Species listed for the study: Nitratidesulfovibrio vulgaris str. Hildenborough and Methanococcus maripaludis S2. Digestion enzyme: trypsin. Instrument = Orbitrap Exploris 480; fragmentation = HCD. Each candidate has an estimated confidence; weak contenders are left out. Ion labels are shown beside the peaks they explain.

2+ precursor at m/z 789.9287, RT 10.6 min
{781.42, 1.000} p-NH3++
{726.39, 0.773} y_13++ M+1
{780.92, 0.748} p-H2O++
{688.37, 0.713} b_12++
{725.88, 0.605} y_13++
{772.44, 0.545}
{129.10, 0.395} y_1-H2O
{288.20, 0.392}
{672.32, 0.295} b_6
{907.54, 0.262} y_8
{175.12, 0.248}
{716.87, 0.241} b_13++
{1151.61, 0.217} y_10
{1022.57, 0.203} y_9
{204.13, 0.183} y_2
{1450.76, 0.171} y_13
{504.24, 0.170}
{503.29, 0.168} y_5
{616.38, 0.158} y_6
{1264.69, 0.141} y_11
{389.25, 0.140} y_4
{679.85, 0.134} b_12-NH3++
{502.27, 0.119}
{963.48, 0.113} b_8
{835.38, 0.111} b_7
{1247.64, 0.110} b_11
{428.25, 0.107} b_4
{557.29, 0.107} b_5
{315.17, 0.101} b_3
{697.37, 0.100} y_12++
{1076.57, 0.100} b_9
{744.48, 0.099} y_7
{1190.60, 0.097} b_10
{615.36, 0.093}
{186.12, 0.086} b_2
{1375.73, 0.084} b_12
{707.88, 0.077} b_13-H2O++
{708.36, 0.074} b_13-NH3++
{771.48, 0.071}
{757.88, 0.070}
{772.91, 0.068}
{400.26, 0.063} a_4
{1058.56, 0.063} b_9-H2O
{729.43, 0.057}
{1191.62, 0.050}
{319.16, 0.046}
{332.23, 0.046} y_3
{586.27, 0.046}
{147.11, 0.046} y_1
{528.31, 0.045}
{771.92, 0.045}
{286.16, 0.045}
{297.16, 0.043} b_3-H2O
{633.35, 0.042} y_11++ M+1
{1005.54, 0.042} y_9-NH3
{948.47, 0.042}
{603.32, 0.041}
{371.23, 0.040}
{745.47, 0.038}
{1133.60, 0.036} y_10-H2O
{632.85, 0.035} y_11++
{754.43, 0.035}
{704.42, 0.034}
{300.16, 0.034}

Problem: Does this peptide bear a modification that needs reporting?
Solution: No, there is none to report.

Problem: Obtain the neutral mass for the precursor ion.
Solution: 1577.843 Da. Working: subtract the proton mass 1.00728 from the m/z, then multiply by 2.

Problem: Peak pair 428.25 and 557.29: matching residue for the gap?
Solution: Difference 129.04, in line with glutamate (E) (residue mass 129.04).

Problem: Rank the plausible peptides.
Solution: KGELEDYKLNGKGK
Probability correct: 99%

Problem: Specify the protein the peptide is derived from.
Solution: Transcriptional regulator (MMP1213, Q6LXY1, Methanococcus maripaludis), residues 40 to 53.

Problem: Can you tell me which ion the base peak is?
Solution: m/z: 781.42 | Ion: p-NH3++ | Description: the whole peptide after loss of ammonia